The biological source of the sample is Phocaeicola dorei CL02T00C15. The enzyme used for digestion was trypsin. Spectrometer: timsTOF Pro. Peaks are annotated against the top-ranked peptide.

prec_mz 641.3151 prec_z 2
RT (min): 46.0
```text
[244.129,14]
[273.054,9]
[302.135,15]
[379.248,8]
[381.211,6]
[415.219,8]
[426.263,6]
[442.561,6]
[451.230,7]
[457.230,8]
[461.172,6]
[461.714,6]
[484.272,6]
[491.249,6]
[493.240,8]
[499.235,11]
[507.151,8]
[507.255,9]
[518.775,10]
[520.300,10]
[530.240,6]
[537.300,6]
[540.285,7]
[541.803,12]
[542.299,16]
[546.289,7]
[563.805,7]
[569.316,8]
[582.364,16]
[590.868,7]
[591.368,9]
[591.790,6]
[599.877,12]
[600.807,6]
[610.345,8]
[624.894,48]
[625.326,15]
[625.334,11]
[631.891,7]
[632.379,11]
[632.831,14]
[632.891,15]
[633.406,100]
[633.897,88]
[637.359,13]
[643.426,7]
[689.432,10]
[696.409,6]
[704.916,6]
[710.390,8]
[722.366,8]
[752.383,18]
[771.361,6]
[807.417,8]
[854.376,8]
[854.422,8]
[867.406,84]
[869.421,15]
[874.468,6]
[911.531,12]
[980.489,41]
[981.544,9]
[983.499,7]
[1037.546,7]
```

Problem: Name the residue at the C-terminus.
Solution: It is lysine (K).

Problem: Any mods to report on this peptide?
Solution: Nope.

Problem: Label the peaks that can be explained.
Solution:
y5: 637.359
y6: 752.383
y7: 867.406
y8: 980.489
y9 2+: 540.285
b3: 302.135
b4: 415.219
b5: 530.240
internal-FETI: 491.249

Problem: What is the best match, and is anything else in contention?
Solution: SDVLDDFETIK (confidence 99%)

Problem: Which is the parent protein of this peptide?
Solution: Adenylosuccinate synthetase (purA, A0A5C6KV26), residues 329 to 339.

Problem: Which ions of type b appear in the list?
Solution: b3, b4 and b5.